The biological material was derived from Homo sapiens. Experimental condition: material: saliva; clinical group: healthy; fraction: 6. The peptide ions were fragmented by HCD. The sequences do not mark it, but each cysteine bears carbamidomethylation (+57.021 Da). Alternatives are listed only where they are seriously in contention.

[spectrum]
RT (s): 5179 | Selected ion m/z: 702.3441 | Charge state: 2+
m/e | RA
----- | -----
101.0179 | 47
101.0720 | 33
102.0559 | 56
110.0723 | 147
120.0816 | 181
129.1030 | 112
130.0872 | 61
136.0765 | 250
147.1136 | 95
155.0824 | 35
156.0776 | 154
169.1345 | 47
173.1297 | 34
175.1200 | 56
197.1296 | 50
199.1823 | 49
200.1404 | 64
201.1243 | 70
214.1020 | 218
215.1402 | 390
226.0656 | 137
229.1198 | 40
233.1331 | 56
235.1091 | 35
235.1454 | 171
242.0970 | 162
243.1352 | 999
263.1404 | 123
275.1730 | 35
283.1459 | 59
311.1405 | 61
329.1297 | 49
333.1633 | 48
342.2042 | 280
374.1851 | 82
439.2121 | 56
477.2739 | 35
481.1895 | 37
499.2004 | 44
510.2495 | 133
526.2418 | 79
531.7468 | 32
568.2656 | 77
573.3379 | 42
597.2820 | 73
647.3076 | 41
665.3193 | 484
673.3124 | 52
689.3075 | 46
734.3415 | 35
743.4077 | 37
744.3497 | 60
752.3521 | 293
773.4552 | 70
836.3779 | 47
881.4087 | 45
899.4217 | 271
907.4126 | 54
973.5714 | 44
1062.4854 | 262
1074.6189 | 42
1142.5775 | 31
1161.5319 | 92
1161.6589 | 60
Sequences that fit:
* LEVYFSPGHFAH: 99%
PTMs: none
Elemental formula: C68H90N16O17
Mass error: +4.7 ppm
Matched intensity: 68%
Backbone bonds with an ion: 8 of 11
Protein match: Lysophospholipase D GDPD3 (GDPD3, Q7L5L3)
Residues: 115-126
Taxon: Homo sapiens
Observed mass: 1402.674 Da
Explained peaks: imm(E) = 102.0559, imm(H) = 110.0723, imm(F) = 120.0816, imm(Y) = 136.0765, internal PG = 155.0824, y1 = 156.0776, internal EV-CO = 201.1243, a2 = 215.1402, internal EV = 229.1198, internal FS = 235.1091, internal VY-CO = 235.1454, b2 = 243.1352, internal VY = 263.1404, internal YF-CO = 283.1459, internal YF = 311.1405, y6^2+ = 333.1633, b3 = 342.2042, y3 = 374.1851, internal PGHF = 439.2121, internal PGHFA = 510.2495, y9^2+ = 531.7468, y5 = 568.2656, y6 = 665.3193, y7-H2O = 734.3415, y7 = 752.3521, y8-H2O = 881.4087, y8 = 899.4217, y9 = 1062.4854